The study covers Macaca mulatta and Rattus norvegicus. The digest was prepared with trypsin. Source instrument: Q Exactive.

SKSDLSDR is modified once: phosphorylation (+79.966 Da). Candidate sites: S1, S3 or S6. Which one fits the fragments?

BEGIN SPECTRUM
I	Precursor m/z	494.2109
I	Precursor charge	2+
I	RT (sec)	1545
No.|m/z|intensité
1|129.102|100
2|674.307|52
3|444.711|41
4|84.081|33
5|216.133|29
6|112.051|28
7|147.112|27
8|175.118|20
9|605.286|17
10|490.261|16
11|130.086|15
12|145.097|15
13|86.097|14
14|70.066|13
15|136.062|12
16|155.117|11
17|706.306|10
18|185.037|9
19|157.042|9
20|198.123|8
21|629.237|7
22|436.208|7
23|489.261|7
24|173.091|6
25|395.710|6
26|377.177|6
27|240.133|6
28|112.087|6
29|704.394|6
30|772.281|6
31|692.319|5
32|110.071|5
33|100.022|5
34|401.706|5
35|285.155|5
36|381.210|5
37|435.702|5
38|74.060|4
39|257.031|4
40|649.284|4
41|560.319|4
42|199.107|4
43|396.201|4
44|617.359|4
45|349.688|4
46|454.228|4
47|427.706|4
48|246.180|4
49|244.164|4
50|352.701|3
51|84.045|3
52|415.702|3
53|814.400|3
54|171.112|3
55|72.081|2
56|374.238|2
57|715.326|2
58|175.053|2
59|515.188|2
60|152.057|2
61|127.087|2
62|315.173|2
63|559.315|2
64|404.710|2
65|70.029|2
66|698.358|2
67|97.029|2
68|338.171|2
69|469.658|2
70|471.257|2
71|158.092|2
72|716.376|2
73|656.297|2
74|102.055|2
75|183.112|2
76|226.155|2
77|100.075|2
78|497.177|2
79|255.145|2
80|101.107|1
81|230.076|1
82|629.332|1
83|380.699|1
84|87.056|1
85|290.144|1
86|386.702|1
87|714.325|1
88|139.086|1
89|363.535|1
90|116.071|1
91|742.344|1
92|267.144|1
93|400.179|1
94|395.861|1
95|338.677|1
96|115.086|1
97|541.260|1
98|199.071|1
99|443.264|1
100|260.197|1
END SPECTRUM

The site that agrees with b2 at 216.133 and y6 at 772.281 is S3 and not S1. y3 at 377.177, y4 at 490.261 and y5 at 605.286 can be explained by S3 but not by S6. Site: S3. Peptide: SKS(ph)DLSDR.

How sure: 99%
Fragment annotation:
- y6-H3PO4, 674.307
- imm. K-NH3, 84.081
- b2, 216.133
- y1, 175.118
- y5, 605.286
- y4, 490.261
- imm. L/I, 86.097
- b2-H2O, 198.123
- y3, 377.177
- imm. R-NH3, 112.087
- y6, 772.281
- y7-H3PO4++, 401.706
- b3-H3PO4, 285.155
- b2-NH3, 199.107
- b7-H3PO4, 715.326
- y1-NH3, 158.092
- imm. K, 101.107
- y2, 290.144
- b4-H3PO4, 400.179